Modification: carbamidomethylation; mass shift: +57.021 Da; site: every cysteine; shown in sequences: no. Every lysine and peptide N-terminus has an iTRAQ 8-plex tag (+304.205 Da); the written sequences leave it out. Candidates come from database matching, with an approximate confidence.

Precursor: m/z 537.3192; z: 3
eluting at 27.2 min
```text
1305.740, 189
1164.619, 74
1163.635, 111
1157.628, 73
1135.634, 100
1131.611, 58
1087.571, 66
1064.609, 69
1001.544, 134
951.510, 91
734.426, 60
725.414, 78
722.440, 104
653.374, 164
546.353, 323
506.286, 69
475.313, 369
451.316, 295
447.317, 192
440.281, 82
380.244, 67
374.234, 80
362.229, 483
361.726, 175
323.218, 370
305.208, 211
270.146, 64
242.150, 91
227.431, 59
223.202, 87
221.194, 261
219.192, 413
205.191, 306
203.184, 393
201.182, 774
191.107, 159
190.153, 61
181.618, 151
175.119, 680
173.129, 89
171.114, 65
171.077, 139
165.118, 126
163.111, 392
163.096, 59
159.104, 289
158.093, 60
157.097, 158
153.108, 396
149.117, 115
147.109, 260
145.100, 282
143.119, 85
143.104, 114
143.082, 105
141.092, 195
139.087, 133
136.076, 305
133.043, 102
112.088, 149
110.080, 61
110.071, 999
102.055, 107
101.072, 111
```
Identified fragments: [(175.119, "y1"), (722.440, "y3"), (361.726, "y3++"), (951.510, "y5"), (1064.609, "y6"), (1135.634, "y7"), (362.229, "b1"), (475.313, "b2"), (546.353, "b3"), (158.093, "y1-NH3"), (447.317, "a2"), (112.088, "imm(R-NH3)")]
Candidates:
1. GIALNDKDR - 99%
Mods: only the fixed ones; Intensity explained: 22%; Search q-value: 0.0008

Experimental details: Sample source (organism): Capra hircus. Recorded for this sample: strain: Anhui white goat; material: ovary; itraq mix: prepubertal and pubertal ovaries. The proteins were cleaved with trypsin. Instrument for these spectra: Q Exactive HF.